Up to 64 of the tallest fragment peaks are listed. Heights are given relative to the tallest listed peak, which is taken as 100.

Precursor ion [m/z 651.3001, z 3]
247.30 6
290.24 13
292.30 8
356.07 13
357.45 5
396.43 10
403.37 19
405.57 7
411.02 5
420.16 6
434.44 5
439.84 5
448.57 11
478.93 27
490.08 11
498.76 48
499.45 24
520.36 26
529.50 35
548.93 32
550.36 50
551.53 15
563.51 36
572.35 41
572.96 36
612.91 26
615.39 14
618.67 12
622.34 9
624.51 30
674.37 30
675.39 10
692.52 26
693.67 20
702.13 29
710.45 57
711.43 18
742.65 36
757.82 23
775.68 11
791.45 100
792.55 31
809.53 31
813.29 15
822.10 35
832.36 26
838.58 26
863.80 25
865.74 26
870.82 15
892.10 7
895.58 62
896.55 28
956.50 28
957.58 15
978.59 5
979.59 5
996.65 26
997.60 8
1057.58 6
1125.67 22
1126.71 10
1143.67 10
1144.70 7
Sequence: FSE(cam)STTVFTGQC(cam)FIDR (unlikely); or (cam)-FSESTTVFTGQC(cam)FIDR (unlikely)
Observed mass: 1950.878 Da
Assigned peaks under the best match:
247.30 6 unassigned
290.24 13 y(2)
292.30 8 unassigned
356.07 13 y(5)²⁺ or b(6)²⁺
357.45 5 unassigned
396.43 10 unassigned
403.37 19 y(3)
405.57 7 b(7)²⁺
411.02 5 unassigned
420.16 6 unassigned
434.44 5 unassigned
439.84 5 unassigned
448.57 11 y(7)²⁺
478.93 27 b(8)²⁺
490.08 11 unassigned
498.76 48 y(8)²⁺
499.45 24 unassigned
520.36 26 b(9)-H2O²⁺
529.50 35 b(9)²⁺
548.93 32 b(10)-H2O²⁺
550.36 50 y(4)
551.53 15 y(4)+i
563.51 36 unassigned
572.35 41 y(9)²⁺
572.96 36 unassigned
612.91 26 b(11)-H2O²⁺ or y(10)-H2O²⁺
615.39 14 unassigned
618.67 12 unassigned
622.34 9 unassigned
624.51 30 unassigned
674.37 30 unassigned
675.39 10 unassigned
692.52 26 b(6)-H2O or y(5)-H2O
693.67 20 unassigned
702.13 29 b(12)²⁺
710.45 57 y(5) or b(6)
711.43 18 unassigned
742.65 36 unassigned
757.82 23 unassigned
775.68 11 b(13)²⁺
791.45 100 b(7)-H2O
792.55 31 b(7)-H2O+i
809.53 31 b(7)
813.29 15 unassigned
822.10 35 unassigned
832.36 26 unassigned
838.58 26 y(6)
863.80 25 unassigned
865.74 26 unassigned
870.82 15 unassigned
892.10 7 unassigned
895.58 62 y(7)
896.55 28 y(7)+i
956.50 28 b(8)
957.58 15 b(8)+i
978.59 5 y(8)-H2O
979.59 5 unassigned
996.65 26 y(8)
997.60 8 y(8)+i
1057.58 6 b(9)
1125.67 22 y(9)-H2O
1126.71 10 y(9)-H2O+i
1143.67 10 y(9)
1144.70 7 y(9)+i

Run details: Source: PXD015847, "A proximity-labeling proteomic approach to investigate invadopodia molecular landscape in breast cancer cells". The sample is from Homo sapiens. The digest was prepared with trypsin. The spectra were recorded on LTQ Orbitrap Velos. The fragment scans are low resolution (about ±0.5 m/z).